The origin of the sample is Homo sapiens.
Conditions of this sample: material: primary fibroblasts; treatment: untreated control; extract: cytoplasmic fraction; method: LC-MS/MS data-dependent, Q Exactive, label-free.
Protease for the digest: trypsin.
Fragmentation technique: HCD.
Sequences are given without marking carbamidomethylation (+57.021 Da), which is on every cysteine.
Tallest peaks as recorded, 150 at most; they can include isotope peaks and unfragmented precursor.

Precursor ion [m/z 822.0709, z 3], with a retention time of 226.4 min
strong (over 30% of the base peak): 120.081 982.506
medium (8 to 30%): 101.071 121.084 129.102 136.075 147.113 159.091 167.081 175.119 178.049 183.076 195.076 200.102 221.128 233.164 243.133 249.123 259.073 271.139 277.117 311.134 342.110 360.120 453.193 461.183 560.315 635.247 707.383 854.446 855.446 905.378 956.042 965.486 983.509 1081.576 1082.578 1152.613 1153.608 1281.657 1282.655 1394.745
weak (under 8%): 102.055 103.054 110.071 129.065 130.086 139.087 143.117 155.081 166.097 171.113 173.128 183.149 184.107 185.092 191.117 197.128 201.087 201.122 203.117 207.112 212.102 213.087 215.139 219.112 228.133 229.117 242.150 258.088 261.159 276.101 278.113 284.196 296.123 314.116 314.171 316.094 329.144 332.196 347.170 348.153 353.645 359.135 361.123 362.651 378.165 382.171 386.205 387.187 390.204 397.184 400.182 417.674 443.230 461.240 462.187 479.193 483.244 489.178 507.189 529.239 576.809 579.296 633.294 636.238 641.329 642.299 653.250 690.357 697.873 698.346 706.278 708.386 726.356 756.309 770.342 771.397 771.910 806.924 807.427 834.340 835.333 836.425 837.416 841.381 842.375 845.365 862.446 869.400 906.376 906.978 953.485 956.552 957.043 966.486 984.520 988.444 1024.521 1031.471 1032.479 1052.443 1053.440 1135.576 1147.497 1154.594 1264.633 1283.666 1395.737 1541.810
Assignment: QM(+15.99)TFEAQAFLEAVQFFRQEK (prob. 0.99)
Monoisotopic mass: 2463.1893 Da; Matched intensity: 67%; From protein: Protein Niban 1 (NIBAN1, Q9BZQ8); Location: 205-224; Precursor neutral mass: 2463.191 Da; Stretches of unproven order: Q1-M2, T3-Q7, R17-E19
What each peak is: 101.071: a1; 102.055: E immonium; 120.081: F immonium; 121.084: F immonium M+1; 129.102: y1-H2O; 130.086: y1-NH3; 143.117: internal-AV-CO; 147.113: y1; 171.113: internal-AV; 183.076: internal-EA-H2O; 191.117: internal-AF-CO; 200.102: internal-AQ; 201.087: internal-EA; 212.102: b2-CH4SO; 215.139: internal-LE-CO; 219.112: internal-AF; 221.128: internal-TF-CO; 228.133: internal-VQ; 233.164: internal-FL-CO; 243.133: internal-LE; 249.123: internal-TF; 258.088: b2-H2O; 259.073: b2-NH3; 261.159: internal-FL; 271.139: internal-AQA; 276.101: b2; 277.117: internal-FE; 311.134: internal-EAQ-H2O; 314.171: internal-LEA; 329.144: internal-EAQ; 332.196: internal-AFL; 347.170: internal-QAF; 348.153: internal-FEA; 359.135: b3-H2O; 360.120: b3-NH3; 361.123: b3-NH3 M+1; 378.165: internal-TFE; 386.205: y3-H2O; 387.187: y3-NH3; 390.204: internal-FLE; 400.182: internal-EAQA; 461.240: internal-AFLE; 483.244: y7-NH3++; 507.189: b4-NH3; 560.315: y4; 576.809: y9++; 635.247: b5-H2O; 636.238: b5-NH3; 641.329: y10++; 690.357: y5-NH3; 697.873: y11++; 706.278: b6-H2O; 707.383: y5; 708.386: y5 M+1; 806.924: y13++; 807.427: y13++ M+1; 834.340: b7-H2O; 835.333: b7-NH3; 837.416: y6-NH3; 854.446: y6; 855.446: y6 M+1; 862.446: y14-NH3++; 905.378: b8-H2O; 906.376: b8-H2O M+1; 965.486: y7-NH3; 966.486: y7-NH3 M+1; 982.506: y7; 983.509: y7 M+1; 984.520: y7 M+2; 1052.443: b9-H2O; 1053.440: b9-H2O M+1; 1081.576: y8; 1082.578: y8 M+1; 1135.576: y9-NH3; 1152.613: y9; 1153.608: y9 M+1; 1264.633: y10-NH3; 1281.657: y10; 1282.655: y10 M+1; 1283.666: y10 M+2; 1394.745: y11; 1395.737: y11 M+1; 1541.810: y12